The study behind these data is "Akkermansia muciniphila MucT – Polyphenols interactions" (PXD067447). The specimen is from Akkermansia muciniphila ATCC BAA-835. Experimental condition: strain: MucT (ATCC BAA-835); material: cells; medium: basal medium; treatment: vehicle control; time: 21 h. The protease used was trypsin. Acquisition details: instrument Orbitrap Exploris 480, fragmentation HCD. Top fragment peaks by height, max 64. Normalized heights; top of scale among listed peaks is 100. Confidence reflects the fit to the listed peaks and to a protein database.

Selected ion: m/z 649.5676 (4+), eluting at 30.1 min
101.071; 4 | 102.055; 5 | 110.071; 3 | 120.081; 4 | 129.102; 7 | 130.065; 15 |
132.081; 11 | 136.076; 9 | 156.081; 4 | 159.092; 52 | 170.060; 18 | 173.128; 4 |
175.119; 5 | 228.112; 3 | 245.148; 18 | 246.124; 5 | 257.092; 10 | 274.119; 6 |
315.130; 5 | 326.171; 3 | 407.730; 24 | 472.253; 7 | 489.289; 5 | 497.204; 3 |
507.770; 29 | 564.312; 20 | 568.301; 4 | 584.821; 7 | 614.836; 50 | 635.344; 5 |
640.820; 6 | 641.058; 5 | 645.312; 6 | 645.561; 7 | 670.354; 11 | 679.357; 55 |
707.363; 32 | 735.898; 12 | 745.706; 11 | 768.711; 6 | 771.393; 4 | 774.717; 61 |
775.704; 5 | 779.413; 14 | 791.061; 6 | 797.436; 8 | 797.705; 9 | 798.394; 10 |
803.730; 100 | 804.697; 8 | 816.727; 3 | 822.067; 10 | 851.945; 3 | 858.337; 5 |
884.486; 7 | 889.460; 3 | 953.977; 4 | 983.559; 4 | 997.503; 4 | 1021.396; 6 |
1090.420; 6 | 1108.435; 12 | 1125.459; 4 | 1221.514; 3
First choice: WSSDGREGYSIETLAEPLDRGTR
Certainty: 0.99
Share of listed intensity explained: 74%
From protein: Chaperone protein HtpG (htpG, B2UP42)
Location: 152-174
Measured neutral mass: 2594.241 Da
Annotation: 175.119: y1 +R | 489.289: y4 +RGT | 245.148: y4++ | 407.730: y7++ +PLD | 472.253: y8++ +E | 507.770: y9++ +A | 564.312: y10++ +L | 614.836: y11++ +T | 679.357: y12++ +E | 735.898: y13++ +I | 779.413: y14++ +S | 889.460: y16++ +GY | 953.977: y17++ +E | 707.363: y19+++ +GR | 745.706: y20+++ +D | 774.717: y21+++ +S | 803.730: y22+++ +S | 274.119: b2 +WS | 1125.459: b10 | 997.503: y9-NH3 | 670.354: y12-H2O++ | 851.945: y15-H2O++ | 858.337: b8-NH3 | 1021.396: b9-NH3 | 1108.435: b10-NH3 | 1221.514: b11-NH3 | 246.124: a2 | 645.312: precursor-NH3++++ | 326.171: int(PLD) | 102.055: imm E | 136.076: imm Y | 159.092: imm W | 645.561: precursor-NH3++++ M+1